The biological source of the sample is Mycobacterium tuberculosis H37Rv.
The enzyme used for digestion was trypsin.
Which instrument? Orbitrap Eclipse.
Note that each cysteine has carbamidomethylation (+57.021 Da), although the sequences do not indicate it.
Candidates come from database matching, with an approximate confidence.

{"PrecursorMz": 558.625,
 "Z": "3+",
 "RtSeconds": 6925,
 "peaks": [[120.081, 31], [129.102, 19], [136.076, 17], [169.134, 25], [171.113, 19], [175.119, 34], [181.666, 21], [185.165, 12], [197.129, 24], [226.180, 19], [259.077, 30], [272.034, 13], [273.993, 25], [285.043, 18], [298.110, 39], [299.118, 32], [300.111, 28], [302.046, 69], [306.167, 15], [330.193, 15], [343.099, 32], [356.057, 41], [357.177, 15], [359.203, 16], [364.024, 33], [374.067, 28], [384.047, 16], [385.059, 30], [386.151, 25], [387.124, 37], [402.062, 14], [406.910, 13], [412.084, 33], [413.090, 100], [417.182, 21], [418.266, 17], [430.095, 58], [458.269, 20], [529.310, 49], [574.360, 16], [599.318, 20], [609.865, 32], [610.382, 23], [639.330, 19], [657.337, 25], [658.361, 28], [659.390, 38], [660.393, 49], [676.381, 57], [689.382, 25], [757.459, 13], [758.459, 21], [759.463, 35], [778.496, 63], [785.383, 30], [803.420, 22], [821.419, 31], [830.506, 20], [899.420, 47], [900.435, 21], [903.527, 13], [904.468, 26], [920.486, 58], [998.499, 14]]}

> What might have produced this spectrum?
RVDEVADNVFAVPSR (99%)

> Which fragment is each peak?
120.081  b2-NH3²⁺
175.119  y1
359.203  y3
458.269  y4
529.310  y5
599.318  b5
658.361  y6-H2O
676.381  y6
785.383  b7
899.420  b8
998.499  b9